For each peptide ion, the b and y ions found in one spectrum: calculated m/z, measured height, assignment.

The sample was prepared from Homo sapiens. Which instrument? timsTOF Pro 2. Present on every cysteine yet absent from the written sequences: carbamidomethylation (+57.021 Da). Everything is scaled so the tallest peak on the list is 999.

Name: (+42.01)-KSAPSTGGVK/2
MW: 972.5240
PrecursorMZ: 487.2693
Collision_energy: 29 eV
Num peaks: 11
246.1812 99 y2
258.1448 211 b2
303.2027 50 y3
329.1819 109 b3
360.2242 162 y4
461.2718 98 y5
548.3038 130 y6
645.3566 999 y7
716.3937 452 y8
728.3574 70 b8
803.4258 376 y9

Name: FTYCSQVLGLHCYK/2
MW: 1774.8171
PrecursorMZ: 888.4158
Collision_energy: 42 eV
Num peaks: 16
310.1761 630 y2
470.2068 737 y3
572.2173 553 b4
607.2657 757 y4
659.2494 466 b5
720.3497 999 y5
777.3712 960 y6
787.3080 795 b6
886.3763 737 b7
890.4553 999 y7
989.5237 795 y8
1056.4819 621 b9
1117.5823 999 y9
1204.6143 689 y10
1306.6249 87 b11
1364.6449 475 y11

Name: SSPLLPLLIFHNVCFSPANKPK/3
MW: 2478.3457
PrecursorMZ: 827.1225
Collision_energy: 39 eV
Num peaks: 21
385.2082 999 b4
498.2922 348 b5
524.7659 389 y9^2
631.3215 389 y11^2
654.3933 286 y6
699.8510 245 y12^2
708.4291 161 b7
741.4254 242 y7
773.3852 196 y13^2
796.4369 158 b14^2
829.9272 327 y14^2
886.4692 289 y15^2
888.4938 307 y8
943.0113 345 y16^2
991.5377 248 y17^2
1048.0797 315 y18^2
1048.5244 213 y9
1104.6217 152 y19^2
1147.5929 166 y10
1196.6641 199 y21^2
1261.6357 149 y11

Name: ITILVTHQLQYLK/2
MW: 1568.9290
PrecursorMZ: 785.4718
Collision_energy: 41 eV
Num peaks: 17
260.1969 999 y2
328.2231 590 b3
423.2602 736 y3
441.3072 818 b4
540.3755 936 b5
641.4232 708 b6
664.4028 963 y5
778.4822 944 b7
792.4614 509 y6
906.5407 599 b8
929.5203 863 y7
1019.6248 654 b9
1030.5680 599 y8
1129.6365 718 y9
1147.6833 672 b10
1355.8046 372 y11
1456.8522 363 y12

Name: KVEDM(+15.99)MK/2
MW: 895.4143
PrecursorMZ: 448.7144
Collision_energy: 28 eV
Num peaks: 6
278.1533 677 y2
425.1887 999 y3
472.2402 567 b4
540.2156 819 y4
669.2582 921 y5
768.3267 735 y6

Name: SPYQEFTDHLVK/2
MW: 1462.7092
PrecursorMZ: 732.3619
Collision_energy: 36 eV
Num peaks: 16
348.1554 541 b3
359.2653 516 y3
476.2140 417 b4
496.3242 999 y4
605.2566 330 b5
611.3511 334 y5
712.3988 475 y6
752.3250 301 b6
853.3727 289 b7
859.4672 797 y7
968.3996 392 b8
988.5098 788 y8
1105.4585 487 b9
1116.5684 128 y9
1218.5426 421 b10
1279.6317 223 y10

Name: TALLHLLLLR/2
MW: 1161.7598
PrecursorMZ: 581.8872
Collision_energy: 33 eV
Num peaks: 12
286.1761 492 b3
399.2602 352 b4
401.2871 258 y3
514.3712 999 y4
536.3191 246 b5
627.4552 672 y5
649.4032 265 b6
762.4872 196 b7
764.5141 501 y6
875.5713 199 b8
877.5982 383 y7
990.6823 243 y8

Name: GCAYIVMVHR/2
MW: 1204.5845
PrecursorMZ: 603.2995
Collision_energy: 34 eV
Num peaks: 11
289.0965 360 b3
312.1779 295 y2
411.2463 400 y3
452.1598 280 b4
542.2867 495 y4
641.3552 667 y5
754.4393 649 y6
795.3528 310 b7
894.4212 237 b8
917.5026 999 y7
988.5397 387 y8

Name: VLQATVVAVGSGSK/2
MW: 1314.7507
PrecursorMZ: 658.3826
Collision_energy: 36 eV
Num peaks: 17
291.1663 482 y3
341.2183 458 b3
378.1983 361 y4
412.2554 395 b4
435.2198 576 y5
513.3031 225 b5
534.2882 399 y6
605.3253 593 y7
704.3937 999 y8
711.4399 472 b7
782.4771 298 b8
803.4622 565 y9
881.5455 288 b9
904.5098 624 y10
975.5469 867 y11
1103.6055 603 y12
1216.6896 305 y13

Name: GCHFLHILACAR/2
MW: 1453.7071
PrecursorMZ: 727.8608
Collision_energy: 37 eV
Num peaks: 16
355.1183 371 b3
406.1867 505 y3
477.2238 378 y4
502.1867 290 b4
590.3079 261 y5
615.2708 999 b5
703.3920 141 y6
752.3297 268 b6
840.4509 441 y7
865.4138 388 b7
953.5349 399 y8
978.4978 236 b8
1049.5349 169 b9
1100.6034 244 y9
1209.5656 35 b10
1237.6622 35 y10